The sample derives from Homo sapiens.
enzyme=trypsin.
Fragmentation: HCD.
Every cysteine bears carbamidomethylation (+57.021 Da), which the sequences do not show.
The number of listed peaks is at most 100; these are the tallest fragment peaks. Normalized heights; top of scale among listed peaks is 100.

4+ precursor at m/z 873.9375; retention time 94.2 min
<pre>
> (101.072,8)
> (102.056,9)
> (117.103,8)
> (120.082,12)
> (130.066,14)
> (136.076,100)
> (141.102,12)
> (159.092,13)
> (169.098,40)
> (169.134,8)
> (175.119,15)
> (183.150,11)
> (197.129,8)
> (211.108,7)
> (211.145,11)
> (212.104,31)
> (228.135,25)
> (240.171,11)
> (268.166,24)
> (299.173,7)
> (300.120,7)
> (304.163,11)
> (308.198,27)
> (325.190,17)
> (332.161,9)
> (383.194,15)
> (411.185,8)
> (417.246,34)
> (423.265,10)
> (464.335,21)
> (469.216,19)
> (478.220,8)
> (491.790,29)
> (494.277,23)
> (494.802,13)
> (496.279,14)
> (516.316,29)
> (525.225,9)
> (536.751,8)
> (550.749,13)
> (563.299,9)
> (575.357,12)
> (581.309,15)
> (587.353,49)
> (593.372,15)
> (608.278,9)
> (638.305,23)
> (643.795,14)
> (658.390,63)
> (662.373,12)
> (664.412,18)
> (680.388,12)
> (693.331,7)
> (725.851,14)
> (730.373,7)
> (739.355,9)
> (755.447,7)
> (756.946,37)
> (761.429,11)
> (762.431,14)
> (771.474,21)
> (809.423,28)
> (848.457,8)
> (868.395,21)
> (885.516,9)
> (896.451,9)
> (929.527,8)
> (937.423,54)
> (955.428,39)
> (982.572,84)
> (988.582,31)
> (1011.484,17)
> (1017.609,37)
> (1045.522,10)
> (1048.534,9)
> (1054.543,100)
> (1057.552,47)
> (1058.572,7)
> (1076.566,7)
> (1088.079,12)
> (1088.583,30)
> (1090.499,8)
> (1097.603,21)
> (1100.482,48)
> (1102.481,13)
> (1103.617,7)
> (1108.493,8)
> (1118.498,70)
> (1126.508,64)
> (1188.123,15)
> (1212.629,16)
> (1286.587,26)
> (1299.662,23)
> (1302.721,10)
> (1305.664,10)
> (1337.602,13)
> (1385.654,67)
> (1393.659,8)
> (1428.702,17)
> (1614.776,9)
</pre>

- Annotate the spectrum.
  immonium Y: 136.076
y19²⁺: 1054.543
y9: 982.572
b9: 1118.498
b12: 1385.654
y6: 658.390
b8-H2O: 937.423
y5: 587.353
b9-H2O: 1100.482
int PA: 169.098
b8: 955.428
y3: 417.246
int PN: 212.104
y9²⁺: 491.790
y4: 516.316
int PPI: 308.198
b11: 1286.587
int NI: 228.135
int PAV: 268.166
b5: 638.305
int PPIW: 494.277
y12: 1299.662
b7: 868.395
y7: 771.474
y10: 1097.603
b8-H2O²⁺: 469.216
int PNL: 325.190
y13: 1428.702
y11: 1212.629
y1: 175.119
y22²⁺: 1188.123
int PPIWS: 581.309
b11²⁺: 643.795
b9-H2O²⁺: 550.749
immonium W: 159.092
int PAVPPI: 575.357
int PA-CO: 141.102
y2: 304.163
int PI: 211.145
int PI-CO: 183.150
y8: 885.516
b10²⁺: 608.278
immonium E: 102.056
b6: 739.355
int YPA: 332.161
b4: 525.225
b3: 411.185
b8²⁺: 478.220
int VP: 197.129
a9: 1090.499
int VP-CO: 169.134
b12²⁺: 693.331
int NLA: 299.173

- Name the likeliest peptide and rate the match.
  IHCNITESYPAVPPIWSVESDDPNLAAVLER
How sure: 0.99
Alternative assignments: none found

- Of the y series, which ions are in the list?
  y1, y2, y3, y4, y5, y6, y7, y8, y9, y10, y11, y12, y13, y19 and y22.

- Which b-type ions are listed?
  b3, b4, b5, b6, b7, b8, b9, b10, b11 and b12.

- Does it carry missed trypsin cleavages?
  Missed cleavages: none.